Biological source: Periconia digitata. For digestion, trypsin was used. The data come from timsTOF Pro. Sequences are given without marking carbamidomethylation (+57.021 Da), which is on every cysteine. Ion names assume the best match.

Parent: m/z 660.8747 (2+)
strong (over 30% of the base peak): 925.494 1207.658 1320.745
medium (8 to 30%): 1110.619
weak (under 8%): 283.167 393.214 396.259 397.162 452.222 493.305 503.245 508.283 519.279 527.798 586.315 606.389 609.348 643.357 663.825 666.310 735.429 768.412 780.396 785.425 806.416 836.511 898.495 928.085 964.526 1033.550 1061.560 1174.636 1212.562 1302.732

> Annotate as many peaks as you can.
396.259 is b4, 493.305 is b5, 503.245 is internal-PIEY, 586.315 is y4, 606.389 is b6, 666.310 is internal-PIEYY, 735.429 is b7, 898.495 is b8, 925.494 is y7, 1061.560 is b9, 1110.619 is y9, 1174.636 is b10, 1207.658 is y10, 1320.745 is parent

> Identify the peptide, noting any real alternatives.
LPGKPIEYYLK - 99%

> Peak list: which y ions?
y4, y7, y9 and y10.

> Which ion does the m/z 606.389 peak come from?
It is b6 at m/z 606.389: the first 6 residues (LPGKPI), charge 1+.

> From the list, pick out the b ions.
b4, b5, b6, b7, b8, b9 and b10.

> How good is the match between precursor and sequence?
The calculated m/z comes out at 660.8817, for an error of -10.7 ppm.